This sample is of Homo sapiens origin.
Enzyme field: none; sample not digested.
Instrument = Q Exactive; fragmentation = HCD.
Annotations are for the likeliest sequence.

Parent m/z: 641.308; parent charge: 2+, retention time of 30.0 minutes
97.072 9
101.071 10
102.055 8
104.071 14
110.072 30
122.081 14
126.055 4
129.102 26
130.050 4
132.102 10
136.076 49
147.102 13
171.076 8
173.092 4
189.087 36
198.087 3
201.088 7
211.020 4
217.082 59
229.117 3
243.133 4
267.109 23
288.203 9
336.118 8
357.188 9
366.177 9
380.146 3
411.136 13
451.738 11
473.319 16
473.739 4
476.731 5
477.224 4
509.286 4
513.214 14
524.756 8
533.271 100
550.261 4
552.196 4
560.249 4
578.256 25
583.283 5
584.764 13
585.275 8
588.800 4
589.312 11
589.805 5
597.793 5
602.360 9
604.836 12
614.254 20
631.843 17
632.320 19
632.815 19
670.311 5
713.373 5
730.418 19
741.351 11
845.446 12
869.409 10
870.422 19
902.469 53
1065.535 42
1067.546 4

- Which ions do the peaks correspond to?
  m/z 132.102: y1
m/z 288.203: y2
m/z 473.319: y4
m/z 602.360: y5
m/z 730.418: y6
m/z 845.446: y7
m/z 902.469: y8
m/z 451.738: y8++
m/z 1065.535: y9
m/z 533.271: y9++
m/z 597.793: y10++
m/z 217.082: b2
m/z 380.146: b3
m/z 552.196: b5
m/z 524.756: y9-NH3++
m/z 189.087: a2
m/z 336.118: int YGD
m/z 101.071: immonium Q
m/z 102.055: immonium E
m/z 136.076: immonium Y

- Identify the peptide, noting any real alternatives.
  SEYGDQEGKRL, probability 99%